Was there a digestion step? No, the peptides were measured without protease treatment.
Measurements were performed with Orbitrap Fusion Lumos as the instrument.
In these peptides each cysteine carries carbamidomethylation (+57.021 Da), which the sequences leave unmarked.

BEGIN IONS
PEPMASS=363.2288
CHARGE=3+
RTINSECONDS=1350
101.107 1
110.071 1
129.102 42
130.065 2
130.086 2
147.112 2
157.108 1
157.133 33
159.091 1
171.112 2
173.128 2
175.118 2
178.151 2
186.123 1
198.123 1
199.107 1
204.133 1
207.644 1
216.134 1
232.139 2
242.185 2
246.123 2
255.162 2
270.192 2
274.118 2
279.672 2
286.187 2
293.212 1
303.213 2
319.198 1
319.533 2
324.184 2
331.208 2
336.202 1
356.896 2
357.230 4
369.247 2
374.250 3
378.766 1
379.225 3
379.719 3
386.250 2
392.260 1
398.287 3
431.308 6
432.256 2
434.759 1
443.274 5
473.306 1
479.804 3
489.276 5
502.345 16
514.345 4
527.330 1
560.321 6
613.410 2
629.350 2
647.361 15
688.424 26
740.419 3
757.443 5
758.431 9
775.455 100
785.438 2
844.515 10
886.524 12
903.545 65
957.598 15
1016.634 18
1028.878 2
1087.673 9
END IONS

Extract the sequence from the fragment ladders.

Precursor m/z = 363.2288, charge = 3+, neutral mass = 1086.665 Da.

y ladder, starting at 19.018 for water plus a proton, read from the C-terminus:
y1 147.112: +128.094 = K
y2 303.213: +156.101 = R
y3 431.308: +128.095 = K
y4 502.345: +71.037 = A
y5 688.424: +186.079 = W
y6 775.455: +87.031 = S
y7 903.545: +128.090 = K
y8 1016.634: +113.089 = L/I
Final y -> MH+: 71.04 = A

With a calculated mass of 1086.666 Da, AIKSWAKRK is the matched peptide. The ladders do not distinguish L from I.

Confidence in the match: 0.99
Annotation: 147.112 y1; 303.213 y2; 431.308 y3; 502.345 y4; 688.424 y5; 775.455 y6; 903.545 y7; 1016.634 y8; 129.102 y1-H2O; 130.086 y1-NH3; 286.187 y2-NH3; 207.644 y3-NH3(2+); 336.202 y5-NH3(2+); 757.443 y6-H2O; 758.431 y6-NH3; 379.225 y6-H2O(2+); 379.719 y6-NH3(2+); 886.524 y7-NH3; 443.274 y7-H2O(2+); 157.133 a2; 1087.673 prec; 198.123 int(KS-H2O); 216.134 int(KS); 242.185 int(IK); 246.123 int(SW-CO); 274.118 int(SW); 101.107 imm K; 159.091 imm W
Likely also present: RTKKVGIVGK (3+, m/z 362.58): 204.133 y2; 386.250 b3; 473.306 y5; 514.345 b4; 613.410 b5